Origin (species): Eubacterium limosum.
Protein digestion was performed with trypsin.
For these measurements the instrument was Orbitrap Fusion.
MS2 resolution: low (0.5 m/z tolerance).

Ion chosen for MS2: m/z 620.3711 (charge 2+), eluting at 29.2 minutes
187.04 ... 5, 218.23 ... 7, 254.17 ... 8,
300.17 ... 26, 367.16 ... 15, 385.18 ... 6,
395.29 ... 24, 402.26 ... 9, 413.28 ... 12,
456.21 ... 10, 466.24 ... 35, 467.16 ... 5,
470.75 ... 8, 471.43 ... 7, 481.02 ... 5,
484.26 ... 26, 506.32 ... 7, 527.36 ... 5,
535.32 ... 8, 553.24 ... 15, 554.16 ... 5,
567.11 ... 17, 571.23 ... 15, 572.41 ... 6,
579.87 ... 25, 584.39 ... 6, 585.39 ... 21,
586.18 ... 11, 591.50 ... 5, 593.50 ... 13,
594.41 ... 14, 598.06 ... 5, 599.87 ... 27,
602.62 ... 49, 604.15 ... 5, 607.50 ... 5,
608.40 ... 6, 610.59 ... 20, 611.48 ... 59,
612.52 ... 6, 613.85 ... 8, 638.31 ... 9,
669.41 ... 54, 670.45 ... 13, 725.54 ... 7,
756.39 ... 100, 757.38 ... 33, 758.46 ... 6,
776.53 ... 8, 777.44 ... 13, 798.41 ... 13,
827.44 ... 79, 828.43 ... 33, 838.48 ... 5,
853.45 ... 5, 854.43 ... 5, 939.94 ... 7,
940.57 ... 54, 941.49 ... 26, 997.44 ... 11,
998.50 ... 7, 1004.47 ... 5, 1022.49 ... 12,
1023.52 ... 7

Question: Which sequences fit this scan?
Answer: {"EGIIASPGIAIAK": "99%"}

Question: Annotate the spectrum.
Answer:
187.04	b(2)
218.23	y(2)
300.17	b(3)
395.29	b(4)-H2O
402.26	y(4)
413.28	b(4)
456.21	a(5)
466.24	b(5)-H2O
467.16	b(5)-H2O isotope
470.75	y(10)++
484.26	b(5)
527.36	y(11)++
553.24	b(6)-H2O
554.16	b(6)-H2O isotope
571.23	b(6)
611.48	precursor-H2O++
669.41	y(7)
670.45	y(7) isotope
756.39	y(8)
757.38	y(8) isotope
827.44	y(9)
828.43	y(9) isotope
838.48	b(9)
940.57	y(10)
941.49	y(10) isotope
1004.47	b(11)-H2O
1022.49	b(11)
1023.52	b(11) isotope

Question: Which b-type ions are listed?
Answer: b2, b3, b4, b5, b6, b9 and b11.

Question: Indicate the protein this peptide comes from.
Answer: Phosphoenolpyruvate-protein phosphotransferase (ptsP, A0AAC9QV29), residues 4 to 16; it is shared, with other genes numbering 1.

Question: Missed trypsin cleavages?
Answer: No missed sites.

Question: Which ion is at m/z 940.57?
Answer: The peak at m/z 940.57 belongs to y(10), i.e. the last 10 residues (IASPGIAIAK), charge 1+.